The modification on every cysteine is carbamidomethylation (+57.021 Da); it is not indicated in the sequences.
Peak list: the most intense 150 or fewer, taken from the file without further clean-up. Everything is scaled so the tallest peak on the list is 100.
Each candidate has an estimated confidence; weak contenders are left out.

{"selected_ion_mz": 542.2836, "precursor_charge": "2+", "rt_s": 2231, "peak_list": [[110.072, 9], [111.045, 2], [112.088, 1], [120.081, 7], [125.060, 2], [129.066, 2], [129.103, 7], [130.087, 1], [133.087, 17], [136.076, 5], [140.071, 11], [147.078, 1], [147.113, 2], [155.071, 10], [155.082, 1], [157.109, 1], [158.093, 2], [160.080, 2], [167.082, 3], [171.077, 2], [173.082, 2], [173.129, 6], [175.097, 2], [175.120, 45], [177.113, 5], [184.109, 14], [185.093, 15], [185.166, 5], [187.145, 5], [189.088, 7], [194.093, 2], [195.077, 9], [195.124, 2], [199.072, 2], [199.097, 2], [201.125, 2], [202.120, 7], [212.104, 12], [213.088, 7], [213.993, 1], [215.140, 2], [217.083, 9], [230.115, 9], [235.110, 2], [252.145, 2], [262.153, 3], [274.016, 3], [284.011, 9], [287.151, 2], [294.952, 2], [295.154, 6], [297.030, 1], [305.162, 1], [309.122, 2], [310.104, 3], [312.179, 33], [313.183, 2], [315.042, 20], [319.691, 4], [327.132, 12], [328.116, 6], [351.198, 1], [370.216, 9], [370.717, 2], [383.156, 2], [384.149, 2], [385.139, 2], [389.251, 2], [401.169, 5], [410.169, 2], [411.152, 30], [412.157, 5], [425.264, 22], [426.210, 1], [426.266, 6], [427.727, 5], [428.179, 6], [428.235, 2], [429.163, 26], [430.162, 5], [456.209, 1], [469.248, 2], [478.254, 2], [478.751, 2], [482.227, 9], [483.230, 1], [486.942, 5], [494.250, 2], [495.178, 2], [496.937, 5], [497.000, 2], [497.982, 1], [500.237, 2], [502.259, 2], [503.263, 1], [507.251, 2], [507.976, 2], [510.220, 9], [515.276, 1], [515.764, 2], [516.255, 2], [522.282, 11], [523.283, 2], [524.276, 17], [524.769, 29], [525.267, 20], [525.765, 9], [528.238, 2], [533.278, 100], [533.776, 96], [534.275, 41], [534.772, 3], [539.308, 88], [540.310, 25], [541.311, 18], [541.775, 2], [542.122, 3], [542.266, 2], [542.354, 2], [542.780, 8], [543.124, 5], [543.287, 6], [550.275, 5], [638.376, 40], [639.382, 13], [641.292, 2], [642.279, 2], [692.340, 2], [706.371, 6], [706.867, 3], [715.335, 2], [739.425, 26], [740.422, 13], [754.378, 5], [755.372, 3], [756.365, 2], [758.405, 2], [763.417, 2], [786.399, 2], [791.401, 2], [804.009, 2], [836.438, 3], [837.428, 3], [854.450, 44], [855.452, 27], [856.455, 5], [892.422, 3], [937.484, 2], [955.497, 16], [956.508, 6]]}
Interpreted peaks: 110.072 (imm. H); 112.088 (imm. R-NH3); 157.109 (y1-H2O); 158.093 (y1-NH3); 173.129 (internal-TV-CO); 175.120 (y1); 189.088 (internal-TD-CO); 199.072 (internal-TD-H2O); 201.125 (internal-TV); 202.120 (a2); 212.104 (b2-H2O); 213.088 (b2-NH3); 217.083 (internal-TD); 230.115 (b2); 295.154 (y2-NH3); 312.179 (y2); 313.183 (y2 M+1); 319.691 (y5++); 327.132 (b3-H2O); 328.116 (b3-NH3); 370.216 (y6++); 370.717 (y6++ M+1); 425.264 (y3); 426.266 (y3 M+1); 427.727 (y7++); 428.179 (b4-H2O); 429.163 (b4-NH3); 469.248 (y8-H2O++); 478.254 (y8++); 478.751 (y8++ M+1); 522.282 (y4-NH3); 523.283 (y4-NH3 M+1); 533.278 (p-H2O++); 533.776 (p-H2O++ M+1); 534.275 (p-H2O++ M+2); 534.772 (p-H2O++ M+3); 539.308 (y4); 540.310 (y4 M+1); 541.311 (y4 M+2); 638.376 (y5); 639.382 (y5 M+1); 641.292 (b6-H2O); 642.279 (b6-NH3); 739.425 (y6); 740.422 (y6 M+1); 754.378 (b7-H2O); 836.438 (y7-H2O); 837.428 (y7-NH3); 854.450 (y7); 855.452 (y7 M+1); 856.455 (y7 M+2); 892.422 (b8-NH3); 937.484 (y8-H2O); 955.497 (y8); 956.508 (y8 M+1)
Possible peptides: {"QTDTVNLHR": 0.99}
Elemental formula: C44H74N16O16 | Intensity explained: 66% | Taxon: Homo sapiens | Observed mass: 1082.553 Da

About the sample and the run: Sample from Homo sapiens. Fragmentation used: HCD.